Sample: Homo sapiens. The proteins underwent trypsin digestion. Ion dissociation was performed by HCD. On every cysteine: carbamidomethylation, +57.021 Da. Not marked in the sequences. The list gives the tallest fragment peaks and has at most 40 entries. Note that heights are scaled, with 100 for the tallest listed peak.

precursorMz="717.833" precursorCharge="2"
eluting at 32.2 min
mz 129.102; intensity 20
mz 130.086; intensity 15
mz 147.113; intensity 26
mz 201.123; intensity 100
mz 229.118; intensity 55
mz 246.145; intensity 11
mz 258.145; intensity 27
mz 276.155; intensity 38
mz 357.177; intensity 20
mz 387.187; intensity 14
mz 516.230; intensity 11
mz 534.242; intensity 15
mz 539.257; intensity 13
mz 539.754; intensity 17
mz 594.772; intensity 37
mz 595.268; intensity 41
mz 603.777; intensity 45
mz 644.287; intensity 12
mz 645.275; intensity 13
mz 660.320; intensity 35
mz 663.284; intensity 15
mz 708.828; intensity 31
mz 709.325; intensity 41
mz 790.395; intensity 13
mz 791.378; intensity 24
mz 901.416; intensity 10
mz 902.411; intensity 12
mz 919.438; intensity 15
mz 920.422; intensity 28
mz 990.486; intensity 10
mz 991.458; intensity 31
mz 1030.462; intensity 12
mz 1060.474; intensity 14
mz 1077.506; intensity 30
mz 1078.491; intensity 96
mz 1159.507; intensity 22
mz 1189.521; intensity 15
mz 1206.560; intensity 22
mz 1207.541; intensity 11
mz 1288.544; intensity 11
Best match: DLQSAEKEEQ[Deamidated]EK, secure, 99%
Formula: C58H95N15O27
Calculated mass: 1433.6522 Da
Fragment ions:
  147.113 y1
  276.155 y2
  534.242 y4
  663.284 y5
  791.378 y6
  920.422 y7
  991.458 y8
  1078.491 y9
  539.754 y9^2+
  1206.560 y10
  603.777 y10^2+
  660.320 y11^2+
  229.118 b2
  357.177 b3
  644.287 b6
  901.416 b8
  1030.462 b9
  1159.507 b10
  1288.544 b11
  129.102 y1-H2O
  130.086 y1-NH3
  258.145 y2-H2O
  387.187 y3-H2O
  516.230 y4-H2O
  645.275 y5-H2O
  902.411 y7-H2O
  1060.474 y9-H2O
  1189.521 y10-NH3
  594.772 y10-H2O^2+
  595.268 y10-NH3^2+
  201.123 a2
  708.828 precursor-H2O^2+
  709.325 precursor-NH3^2+